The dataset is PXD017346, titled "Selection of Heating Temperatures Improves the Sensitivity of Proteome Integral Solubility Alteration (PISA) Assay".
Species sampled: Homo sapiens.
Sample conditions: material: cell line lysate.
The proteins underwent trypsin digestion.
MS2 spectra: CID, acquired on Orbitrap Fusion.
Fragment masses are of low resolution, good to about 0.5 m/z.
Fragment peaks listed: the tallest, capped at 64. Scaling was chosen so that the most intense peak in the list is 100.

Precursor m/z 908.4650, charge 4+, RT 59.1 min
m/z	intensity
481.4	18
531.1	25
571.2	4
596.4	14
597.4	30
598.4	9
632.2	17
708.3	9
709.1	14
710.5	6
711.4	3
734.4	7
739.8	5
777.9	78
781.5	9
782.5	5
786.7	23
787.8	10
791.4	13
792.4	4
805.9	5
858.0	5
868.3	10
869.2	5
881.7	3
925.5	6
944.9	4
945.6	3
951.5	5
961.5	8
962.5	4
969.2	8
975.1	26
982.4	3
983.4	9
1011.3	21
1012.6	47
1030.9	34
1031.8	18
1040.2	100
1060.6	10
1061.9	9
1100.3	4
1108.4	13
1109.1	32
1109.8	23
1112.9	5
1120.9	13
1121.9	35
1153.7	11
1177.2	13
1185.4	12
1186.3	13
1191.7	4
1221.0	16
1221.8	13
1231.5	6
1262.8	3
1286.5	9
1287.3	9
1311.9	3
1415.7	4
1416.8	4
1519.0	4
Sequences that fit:
* (+229.16)-QAAAYGLGVMAQYGGDNYRPFC(+57.02)TEALPLLVR: very high
Modified residues: a TMT 6/10/11-plex tag on the N-terminus and carbamidomethylation on C22; Chemical formula: C160[13C]4H253N42[15N]O46S2; Calculated monoisotopic mass: 3629.8326 Da; Matched intensity: 37%; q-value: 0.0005; Protein: Importin-5 (IPO5, O00410); Residues: 923-953; Organism: Homo sapiens; Measured neutral mass: 3629.831 Da; Order taken from the database: Q1-A4, L7-G8, Y13-G15, D16-N17, P20-E24, P27-R31
Peak labels: 1030.9 [b18^2]; 597.4 [y5]; 786.7 [y13^2]; 1011.3 [y17^2 or y9]; 481.4 [b8^2]; 1221.0 [y21^2]; 596.4 [b10^2]; 791.4 [b6]; 1120.9 [y19^2]; 1108.4 [b19^2]; 1185.4 [y20^2]; 1153.7 [y10-18]; 868.3 [y14^2]; 1060.6 [b9]; 1286.5 [y22^2]; 598.4 [y5 iso1]; 781.5 [y7]; 708.3 [y12^2]; 961.5 [b8]; 734.4 [b5]; 710.5 [y6]; 782.5 [y7 iso1]; 962.5 [b8 iso1]; 1191.7 [b10]; 1415.7 [y12]; 1416.8 [y12 iso1]; 571.2 [b4]; 792.4 [b6 iso1]; 982.4 [y16^2]; 1262.8 [b11]; 711.4 [y6 iso1]